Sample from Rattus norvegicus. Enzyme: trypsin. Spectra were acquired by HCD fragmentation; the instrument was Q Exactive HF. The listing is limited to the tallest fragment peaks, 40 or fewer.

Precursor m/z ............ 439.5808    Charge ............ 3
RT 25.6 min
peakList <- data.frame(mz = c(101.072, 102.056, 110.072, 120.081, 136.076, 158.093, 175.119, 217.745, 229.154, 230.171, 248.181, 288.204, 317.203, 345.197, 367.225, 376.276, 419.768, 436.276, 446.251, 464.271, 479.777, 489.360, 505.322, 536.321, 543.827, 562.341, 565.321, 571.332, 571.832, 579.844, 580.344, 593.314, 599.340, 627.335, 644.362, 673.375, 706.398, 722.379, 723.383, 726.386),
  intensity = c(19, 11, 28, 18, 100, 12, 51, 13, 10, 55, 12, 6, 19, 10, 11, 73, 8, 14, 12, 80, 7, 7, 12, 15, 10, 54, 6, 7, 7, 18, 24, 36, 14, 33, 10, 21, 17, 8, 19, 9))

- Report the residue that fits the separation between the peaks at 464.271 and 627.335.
  gap=163.064; residue=tyrosine (Y); residue mass=163.063

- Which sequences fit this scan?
  1. [TMT6plex]-SFYQGEK[TMT6plex], confident

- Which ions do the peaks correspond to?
  imm(Q) (101.072); imm(E) (102.056); imm(F) (120.081); imm(Y) (136.076); intact tag (230.171); b1 (317.203); y1 (376.276); a2 (436.276); b2 (464.271); y2 (505.322); y3 (562.341); a3 (599.340); b3 (627.335); y4-NH3 (673.375)

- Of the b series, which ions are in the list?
  b1, b2 and b3.